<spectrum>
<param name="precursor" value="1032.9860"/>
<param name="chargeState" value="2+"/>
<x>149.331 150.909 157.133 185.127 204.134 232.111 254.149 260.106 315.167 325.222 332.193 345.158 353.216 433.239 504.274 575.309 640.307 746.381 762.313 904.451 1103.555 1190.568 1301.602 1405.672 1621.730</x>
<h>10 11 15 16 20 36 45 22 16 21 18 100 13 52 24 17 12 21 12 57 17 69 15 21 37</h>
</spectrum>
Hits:
#1 ALC[+57.0215]VSESQSAGAGTGNAATQGK (secure, 99%)
Calculated monoisotopic mass: 2063.9542 Da | Precursor mass error: +1.6 ppm | Cleavages seen: 13 of 21 | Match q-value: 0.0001 | Neutral mass: 2063.957 Da | Stretches of unproven order: A1-L2, S5-E6, S7-Q8, A10-A12, G13-T14, G15-N16, G21-K22
Assignments: {"a2": 157.133, "b2": 185.127, "y2": 204.134, "int C[+57.0215]V-28": 232.111, "int C[+57.0215]V": 260.106, "y3-17": 315.167, "y3": 332.193, "b3": 345.158, "y4": 433.239, "y5": 504.274, "y6": 575.309, "y8": 746.381, "y10": 904.451, "y13": 1103.555, "y14": 1190.568, "b14-18": 1301.602, "y16": 1405.672, "y18": 1621.730}

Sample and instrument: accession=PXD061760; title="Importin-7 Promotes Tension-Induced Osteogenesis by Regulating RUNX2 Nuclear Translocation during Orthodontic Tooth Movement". Sample: Rattus norvegicus. Conditions of this sample: material: bone marrow mesenchymal stem cells (lysate); pull-down: IgG control; extract: immunoprecipitate. Proteolysis was carried out with trypsin. Acquired on Q Exactive. Charge deconvolution was applied to those fragments whose charge was readable.